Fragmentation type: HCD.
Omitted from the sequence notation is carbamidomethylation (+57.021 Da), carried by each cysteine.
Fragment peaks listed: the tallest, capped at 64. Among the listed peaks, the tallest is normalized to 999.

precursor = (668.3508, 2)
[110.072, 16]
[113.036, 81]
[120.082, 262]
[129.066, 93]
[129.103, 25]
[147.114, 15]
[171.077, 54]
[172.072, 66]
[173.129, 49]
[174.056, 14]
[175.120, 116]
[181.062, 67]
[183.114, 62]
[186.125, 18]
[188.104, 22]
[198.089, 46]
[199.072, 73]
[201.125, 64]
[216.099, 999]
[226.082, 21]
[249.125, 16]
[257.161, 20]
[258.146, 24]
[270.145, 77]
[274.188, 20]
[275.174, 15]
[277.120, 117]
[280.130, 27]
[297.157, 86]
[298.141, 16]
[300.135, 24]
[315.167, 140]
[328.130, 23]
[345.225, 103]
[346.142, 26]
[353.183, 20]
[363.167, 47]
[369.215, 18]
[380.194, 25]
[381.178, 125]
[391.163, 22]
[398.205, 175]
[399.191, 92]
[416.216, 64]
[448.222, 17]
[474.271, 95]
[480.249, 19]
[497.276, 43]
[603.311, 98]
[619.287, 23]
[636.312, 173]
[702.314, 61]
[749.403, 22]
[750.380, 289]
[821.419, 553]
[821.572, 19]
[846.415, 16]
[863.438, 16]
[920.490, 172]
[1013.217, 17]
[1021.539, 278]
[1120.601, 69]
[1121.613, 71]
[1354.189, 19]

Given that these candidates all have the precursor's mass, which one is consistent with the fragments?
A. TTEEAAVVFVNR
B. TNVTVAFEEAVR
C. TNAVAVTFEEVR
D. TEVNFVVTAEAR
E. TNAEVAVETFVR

B. b and y ion matches: 1 for A, 13 for B, 4 for C, 1 for D and 4 for E.

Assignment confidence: 99%
Fragment assignments: 175.120 = y1, 274.188 = y2, 345.225 = y3, 474.271 = y4, 603.311 = y5, 750.380 = y6, 821.419 = y7, 920.490 = y8, 1021.539 = y9, 1120.601 = y10, 216.099 = b2, 315.167 = b3, 416.216 = b4, 257.161 = y2-NH3, 198.089 = b2-H2O, 199.072 = b2-NH3, 297.157 = b3-H2O, 298.141 = b3-NH3, 398.205 = b4-H2O, 399.191 = b4-NH3, 497.276 = b5-H2O, 188.104 = a2, 173.129 = int. VT-CO, 183.114 = int. VT-H2O, 201.125 = int. VT, 249.125 = int. FE-CO, 277.120 = int. FE, 120.082 = imm(F), 1121.613 = y10 isotope